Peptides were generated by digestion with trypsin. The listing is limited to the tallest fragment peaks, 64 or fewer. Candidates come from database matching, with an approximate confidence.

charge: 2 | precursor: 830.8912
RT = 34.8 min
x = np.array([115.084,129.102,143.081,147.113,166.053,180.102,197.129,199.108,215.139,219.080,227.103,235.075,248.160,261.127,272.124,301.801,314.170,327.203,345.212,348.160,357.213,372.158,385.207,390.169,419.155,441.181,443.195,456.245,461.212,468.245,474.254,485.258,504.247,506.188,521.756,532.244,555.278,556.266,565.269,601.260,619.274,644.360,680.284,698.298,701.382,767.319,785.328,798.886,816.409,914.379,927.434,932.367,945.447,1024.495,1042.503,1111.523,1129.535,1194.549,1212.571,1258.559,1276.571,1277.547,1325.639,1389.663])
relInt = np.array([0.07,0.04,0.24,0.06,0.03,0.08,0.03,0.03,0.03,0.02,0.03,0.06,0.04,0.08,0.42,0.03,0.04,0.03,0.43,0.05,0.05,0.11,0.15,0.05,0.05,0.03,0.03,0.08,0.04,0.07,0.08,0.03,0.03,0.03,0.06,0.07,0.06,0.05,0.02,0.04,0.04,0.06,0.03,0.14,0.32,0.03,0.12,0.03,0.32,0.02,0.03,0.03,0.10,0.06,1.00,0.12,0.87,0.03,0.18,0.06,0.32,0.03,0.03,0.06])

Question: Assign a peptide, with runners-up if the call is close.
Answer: AAELM(+15.99)SPEN(+0.98)GGLEPTK
Confidence in the match: 99%

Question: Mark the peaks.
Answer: y(1)-H2O = 129.102, b(2) = 143.081, y(1) = 147.113, internal-PT = 199.108, internal-PE = 227.103, internal-M(+15.99)S = 235.075, y(2) = 248.160, internal-LM(+15.99) = 261.127, b(3) = 272.124, internal-AEL = 314.170, y(3)-H2O = 327.203, y(3) = 345.212, internal-LM(+15.99)S = 348.160, a(4) = 357.213, internal-ELM(+15.99)-H2O = 372.158, b(4) = 385.207, internal-ELM(+15.99) = 390.169, y(4)-H2O = 456.245, b(5)-CH4SO = 468.245, y(4) = 474.254, a(5) = 504.247, y(10)^2 = 521.756, b(5) = 532.244, b(6)-CH4SO = 555.278, y(11)-H2O^2 = 556.266, y(11)^2 = 565.269, b(6)-H2O = 601.260, b(6) = 619.274, y(6) = 644.360, y(7) = 701.382, parent-CH4SO^2 = 798.886, y(8) = 816.409, y(9)-H2O = 927.434, y(9) = 945.447, y(10)-H2O = 1024.495, y(10) = 1042.503, y(11)-H2O = 1111.523, y(11) = 1129.535, y(12)-CH4SO = 1212.571, y(12)-H2O = 1258.559, y(12) = 1276.571, y(13) = 1389.663

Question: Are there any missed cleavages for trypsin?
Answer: There are none.

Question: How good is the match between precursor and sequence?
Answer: A theoretical m/z of 830.8904 puts the error at +1.0 ppm.

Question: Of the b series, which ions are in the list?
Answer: b2, b3, b4, b5 and b6.

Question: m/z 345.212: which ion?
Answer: The peak at m/z 345.212 is assigned to y(3), which represents the last 3 residues (PTK), charge 1+.